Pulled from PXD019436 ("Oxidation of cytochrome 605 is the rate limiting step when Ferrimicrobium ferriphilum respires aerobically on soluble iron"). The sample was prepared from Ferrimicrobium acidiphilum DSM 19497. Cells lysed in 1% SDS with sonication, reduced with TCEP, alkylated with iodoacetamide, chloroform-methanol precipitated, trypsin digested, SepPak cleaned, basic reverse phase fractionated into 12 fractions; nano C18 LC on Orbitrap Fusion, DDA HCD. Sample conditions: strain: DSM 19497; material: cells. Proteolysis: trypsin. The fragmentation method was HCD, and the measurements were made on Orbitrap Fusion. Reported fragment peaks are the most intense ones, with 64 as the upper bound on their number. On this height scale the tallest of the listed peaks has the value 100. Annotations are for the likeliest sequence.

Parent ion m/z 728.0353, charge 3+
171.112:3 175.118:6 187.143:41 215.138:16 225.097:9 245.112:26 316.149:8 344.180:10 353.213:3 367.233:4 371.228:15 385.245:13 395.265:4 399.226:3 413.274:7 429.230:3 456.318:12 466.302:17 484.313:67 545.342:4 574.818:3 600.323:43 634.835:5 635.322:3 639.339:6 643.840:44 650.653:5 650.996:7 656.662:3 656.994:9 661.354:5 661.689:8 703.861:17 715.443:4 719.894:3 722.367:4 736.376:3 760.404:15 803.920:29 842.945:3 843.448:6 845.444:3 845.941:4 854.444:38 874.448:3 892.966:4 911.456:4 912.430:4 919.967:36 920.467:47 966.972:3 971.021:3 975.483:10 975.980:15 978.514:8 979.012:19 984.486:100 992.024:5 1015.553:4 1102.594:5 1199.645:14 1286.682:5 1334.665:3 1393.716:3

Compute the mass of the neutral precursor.
The expression (m/z − 1.00728) × 3 evaluates to 2181.084 Da.

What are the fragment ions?
175.12 y1
574.82 y10 2+
639.34 y11 2+
703.86 y12 2+
760.40 y13 2+
803.92 y14 2+
854.44 y15 2+
919.97 y16 2+
984.49 y17 2+
656.66 y17 3+
215.14 b2
344.18 b3
845.44 y15-H2O 2+
845.94 y15-NH3 2+
911.46 y16-NH3 2+
975.48 y17-H2O 2+
975.98 y17-NH3 2+
187.14 a2
722.37 p-NH3 3+
171.11 int. GL
920.47 y16 2+ 13C

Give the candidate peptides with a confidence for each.
TIEMTSLEEAGLHRPQVDR - high